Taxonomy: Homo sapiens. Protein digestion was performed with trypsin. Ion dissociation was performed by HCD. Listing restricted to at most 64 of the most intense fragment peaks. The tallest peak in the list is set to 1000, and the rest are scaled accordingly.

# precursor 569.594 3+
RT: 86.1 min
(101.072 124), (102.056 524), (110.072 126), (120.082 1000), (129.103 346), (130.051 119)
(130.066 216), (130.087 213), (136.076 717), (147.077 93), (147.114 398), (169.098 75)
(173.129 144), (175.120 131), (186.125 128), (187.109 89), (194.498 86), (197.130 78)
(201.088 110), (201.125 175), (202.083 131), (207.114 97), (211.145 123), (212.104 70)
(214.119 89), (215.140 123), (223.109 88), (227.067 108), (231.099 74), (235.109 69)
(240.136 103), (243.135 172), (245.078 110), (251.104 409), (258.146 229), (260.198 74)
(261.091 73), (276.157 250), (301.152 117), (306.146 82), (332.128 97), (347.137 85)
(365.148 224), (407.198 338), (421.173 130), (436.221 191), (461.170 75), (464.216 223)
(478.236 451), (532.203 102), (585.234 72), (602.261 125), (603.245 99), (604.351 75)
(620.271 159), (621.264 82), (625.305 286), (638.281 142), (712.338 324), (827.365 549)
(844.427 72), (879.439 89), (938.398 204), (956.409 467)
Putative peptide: YSNVSSIEDSFAMEK
How sure: confident
Alternatives: none close
Chemical formula: C73H111N17O28S; Explained intensity: 81%; Bond coverage: 12 of 14; From protein: Zinc finger protein 185 (ZNF185, O15231); Position in protein: 597-611; Organism: Homo sapiens; Precursor neutral mass: 1705.760 Da
What each peak is: y1 +K 147.114 | y2 +E 276.157 | y3 +M 407.198 | y4 +A 478.236 | y5 +F 625.305 | y6 +S 712.338 | y7 +D 827.365 | y8 +E 956.409 | b2 +YS 251.104 | b3 +N 365.148 | b4 +V 464.216 | b6 +SS 638.281 | y1-H2O 129.103 | y1-NH3 130.087 | y2-H2O 258.146 | y8-H2O 938.398 | b3-H2O 347.137 | b6-H2O 620.271 | a2 223.109 | a4 436.221 | internal VS-H2O 169.098 | internal SI-CO 173.129 | internal NV-CO 186.125 | internal VS 187.109 | internal SI 201.125 | internal SN 202.083 | internal SF-CO 207.114 | internal NV 214.119 | internal IE-CO 215.140 | internal ED-H2O 227.067 | internal SF 235.109 | internal IE 243.135 | internal ED 245.078 | internal ME 261.091 | internal SNV 301.152 | internal SFA 306.146 | internal AME 332.128 | internal DSFA 421.173 | Imm-E 102.056 | Imm-F 120.082 | Imm-Y 136.076